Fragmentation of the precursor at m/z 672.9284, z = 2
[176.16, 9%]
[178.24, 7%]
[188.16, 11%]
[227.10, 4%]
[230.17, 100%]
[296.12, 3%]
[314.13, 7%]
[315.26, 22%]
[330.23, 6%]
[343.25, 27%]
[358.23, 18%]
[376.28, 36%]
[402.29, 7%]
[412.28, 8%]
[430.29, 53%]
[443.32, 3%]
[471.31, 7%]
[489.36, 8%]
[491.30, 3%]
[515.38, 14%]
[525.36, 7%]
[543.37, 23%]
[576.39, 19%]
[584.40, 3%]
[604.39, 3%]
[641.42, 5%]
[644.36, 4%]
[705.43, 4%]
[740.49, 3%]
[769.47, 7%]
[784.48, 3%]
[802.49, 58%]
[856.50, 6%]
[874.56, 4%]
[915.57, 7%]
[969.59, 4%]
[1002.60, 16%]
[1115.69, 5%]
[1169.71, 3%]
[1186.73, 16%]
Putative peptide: (+229.16)-ISLPESLK(+229.16) (confidence 0.98)
Modified residues: a TMT 6/10/11-plex tag on the N-terminus and a TMT 6/10/11-plex tag on K8 | Calculated mass: 1343.8430 Da | Precursor error: -0.6 ppm
Identified fragments: 230.17: cleaved tag, 802.49: y5, 430.29: b2, 376.28: y1, 343.25: b1, 543.37: b3, 315.26: a1, 576.39: y3, 1002.60: y7, 515.38: a3, 412.28: b2-H2O, 489.36: y2, 769.47: b5, 314.13: PES internal, 402.29: a2, 915.57: y6, 525.36: b3-H2O, 856.50: b6, 705.43: y4, 227.10: PE internal, 969.59: b7, 296.12: PES-H2O internal, 784.48: y5-H2O

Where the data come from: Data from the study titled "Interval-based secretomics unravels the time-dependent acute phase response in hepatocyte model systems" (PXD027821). Sample source (organism): Homo sapiens. The sample: material: secretome (cell culture supernatant). Enzyme: trypsin. The instrument was Q Exactive.